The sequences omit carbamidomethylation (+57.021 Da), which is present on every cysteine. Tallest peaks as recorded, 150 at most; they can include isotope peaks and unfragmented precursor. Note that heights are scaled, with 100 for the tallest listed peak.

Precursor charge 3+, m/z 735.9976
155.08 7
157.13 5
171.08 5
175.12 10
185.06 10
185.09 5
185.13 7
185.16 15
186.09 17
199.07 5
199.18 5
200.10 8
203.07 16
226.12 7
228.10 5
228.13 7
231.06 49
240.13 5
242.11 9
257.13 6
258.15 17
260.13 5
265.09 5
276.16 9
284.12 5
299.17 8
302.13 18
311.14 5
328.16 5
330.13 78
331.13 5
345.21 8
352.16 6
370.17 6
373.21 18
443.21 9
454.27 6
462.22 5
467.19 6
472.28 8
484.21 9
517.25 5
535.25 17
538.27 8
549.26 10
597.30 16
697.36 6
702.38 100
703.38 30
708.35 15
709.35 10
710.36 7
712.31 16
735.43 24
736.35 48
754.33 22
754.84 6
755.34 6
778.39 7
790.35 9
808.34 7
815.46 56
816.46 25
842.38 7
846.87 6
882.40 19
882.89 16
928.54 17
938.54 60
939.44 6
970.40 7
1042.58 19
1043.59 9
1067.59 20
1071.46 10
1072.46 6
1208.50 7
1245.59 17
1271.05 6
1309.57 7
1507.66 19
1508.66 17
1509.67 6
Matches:
  DDVIANAPTTHTEEYSGEEK | almost certain
Modified residues: none
Molecular formula: C92H140N24O39
Theoretical neutral mass: 2204.9710 Da
Precursor error: +0.0 ppm
Cleavages seen: 13 of 19
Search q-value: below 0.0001
Protein match: Protein arginine N-methyltransferase 5 (Prmt5, Q8CIG8)
Residues: 165-184
Organism: Mus musculus
Neutral mass: 2204.971 Da
Assigned peaks: a2 = 203.07, b2 = 231.06, ANA internal = 257.13, y2-H2O = 258.15, y2 = 276.16, IAN internal = 299.17, a3 = 302.13, b3 = 330.13, b3 isotope = 331.13, b4 = 443.21, y4 = 462.22, PTTHT internal = 538.27, y5 = 549.26, y6 = 712.31, y13 2+ = 754.33, y13 2+ isotope = 754.84, y13 2+ 2nd isotope = 755.34, y15 2+ = 846.87, y16 2+ = 882.40, y8 = 970.40, y9 = 1071.46, y9 isotope = 1072.46, y10 = 1208.50, y11 = 1309.57, y13 = 1507.66, y13 isotope = 1508.66, y13 2nd isotope = 1509.67

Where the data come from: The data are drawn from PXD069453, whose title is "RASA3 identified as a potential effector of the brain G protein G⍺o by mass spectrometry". The sample under study is from Mus musculus. The sample: material: whole brain lysate immunoprecipitate; treatment: anti-Gαo IP, GTPγS; dose: 100 µM nucleotide; extract: gel plug in-gel tryptic digest. The peptides result from digestion with trypsin. The data come from Q Exactive Plus.